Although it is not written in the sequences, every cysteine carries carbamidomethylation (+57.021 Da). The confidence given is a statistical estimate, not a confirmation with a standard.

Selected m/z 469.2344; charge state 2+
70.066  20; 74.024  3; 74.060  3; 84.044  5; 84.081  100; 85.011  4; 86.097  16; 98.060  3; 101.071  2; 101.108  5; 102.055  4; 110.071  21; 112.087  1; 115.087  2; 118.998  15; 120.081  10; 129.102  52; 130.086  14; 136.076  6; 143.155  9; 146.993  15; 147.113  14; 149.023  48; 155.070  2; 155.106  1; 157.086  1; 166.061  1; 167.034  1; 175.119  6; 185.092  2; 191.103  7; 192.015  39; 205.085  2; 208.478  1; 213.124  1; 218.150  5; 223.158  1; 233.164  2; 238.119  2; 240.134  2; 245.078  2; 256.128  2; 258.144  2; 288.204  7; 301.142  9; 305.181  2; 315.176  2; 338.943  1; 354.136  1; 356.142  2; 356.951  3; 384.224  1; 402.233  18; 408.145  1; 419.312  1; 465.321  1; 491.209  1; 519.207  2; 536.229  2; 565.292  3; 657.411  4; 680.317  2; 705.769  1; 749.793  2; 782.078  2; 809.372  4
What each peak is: 147.113 [y1], 218.150 [y2], 305.181 [y3], 402.233 [y4], 565.292 [y5], 680.317 [y6], 809.372 [y7], 258.144 [b2], 536.229 [b4], 129.102 [y1-H2O], 130.086 [y1-NH3], 384.224 [y4-H2O], 240.134 [b2-H2O], 356.142 [b3-NH3], 519.207 [b4-NH3], 101.108 [a1], 70.066 [imm P], 84.044 [imm E-H2O], 84.081 [imm K-NH3], 102.055 [imm E], 136.076 [imm Y]
Candidate: KEDYPSAK 99%
Mass error: -1.1 ppm | Explained intensity: 51% | From protein: Stress-induced-phosphoprotein 1 (G4VPU9) | Organism: Schistosoma mansoni | Neutral mass: 936.454 Da

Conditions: Taxon: Schistosoma mansoni. Sample conditions: material: male posterior third (back end); time: adult, 45 days after mouse infection; sex: male. The protease here was trypsin.